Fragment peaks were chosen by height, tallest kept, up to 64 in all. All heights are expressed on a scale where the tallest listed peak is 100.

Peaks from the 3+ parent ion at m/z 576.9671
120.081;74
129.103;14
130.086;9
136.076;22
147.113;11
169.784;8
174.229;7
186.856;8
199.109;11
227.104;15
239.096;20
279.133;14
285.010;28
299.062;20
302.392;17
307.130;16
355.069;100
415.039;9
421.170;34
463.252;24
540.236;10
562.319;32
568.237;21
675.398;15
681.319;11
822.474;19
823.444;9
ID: (ac)-TYNFLPEFLVSTQK
Conf.: 85%
Chemical formula: C82H121N17O24
Calculated mass: 1727.8770 Da
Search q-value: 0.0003
Observed mass: 1727.879 Da
Matched peaks:
  120.08 F immonium
  129.10 y1-18
  130.09 y1-17
  136.08 Y immonium
  147.11 y1
  199.11 int PE-28
  227.10 int PE
  279.13 a2
  307.13 b2
  421.17 b3
  463.25 y4
  562.32 y5
  568.24 b4
  675.40 y6
  681.32 b5
  822.47 y7

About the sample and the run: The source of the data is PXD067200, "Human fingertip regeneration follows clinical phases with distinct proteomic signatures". Taxon: Homo sapiens. Recorded for this sample: material: wound fluid; clinical group: fingertip amputation wound; treatment: silicone finger cap. The digest was prepared with trypsin. What were the spectra measured on? Q Exactive HF.